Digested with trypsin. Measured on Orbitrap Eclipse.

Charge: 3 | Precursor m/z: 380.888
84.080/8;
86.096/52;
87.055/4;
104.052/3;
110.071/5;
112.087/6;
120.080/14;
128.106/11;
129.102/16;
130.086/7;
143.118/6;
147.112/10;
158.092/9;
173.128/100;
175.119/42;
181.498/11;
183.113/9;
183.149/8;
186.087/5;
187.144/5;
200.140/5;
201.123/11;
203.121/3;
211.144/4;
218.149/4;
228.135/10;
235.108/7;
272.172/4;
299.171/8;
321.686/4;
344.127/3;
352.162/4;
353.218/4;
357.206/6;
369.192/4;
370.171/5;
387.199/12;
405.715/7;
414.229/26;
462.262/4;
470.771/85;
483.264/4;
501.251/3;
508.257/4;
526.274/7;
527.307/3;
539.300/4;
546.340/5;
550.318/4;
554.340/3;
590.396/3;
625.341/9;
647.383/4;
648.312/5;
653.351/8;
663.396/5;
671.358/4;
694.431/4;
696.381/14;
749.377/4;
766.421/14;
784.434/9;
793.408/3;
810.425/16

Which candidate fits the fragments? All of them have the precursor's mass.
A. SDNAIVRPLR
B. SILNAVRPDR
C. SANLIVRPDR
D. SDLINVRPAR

Choice B (SILNAVRPDR).

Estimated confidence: 99%
Assignments: a(2) 173.128, y(8)++ 470.771, immonium L/I 86.096, y(1) 175.119, y(7)++ 414.229, y(7)-NH3 810.425, y(6)-NH3 696.381, y(3) 387.199, b(2) 201.123, internal LN 228.135, b(2)-H2O 183.113, y(5)-NH3 625.341, y(1)-NH3 158.092, internal LNA 299.171, y(4)-NH3 526.274, y(7)-NH3++ 405.715, y(6)++ 357.206, immonium R-NH3 112.087, internal LN-CO 200.140, y(3)-NH3 370.171, internal NA 186.087, y(8)-NH3++ 462.262, immonium N 87.055, y(5)++ 321.686, y(3)-H2O 369.192, y(9)++ 527.307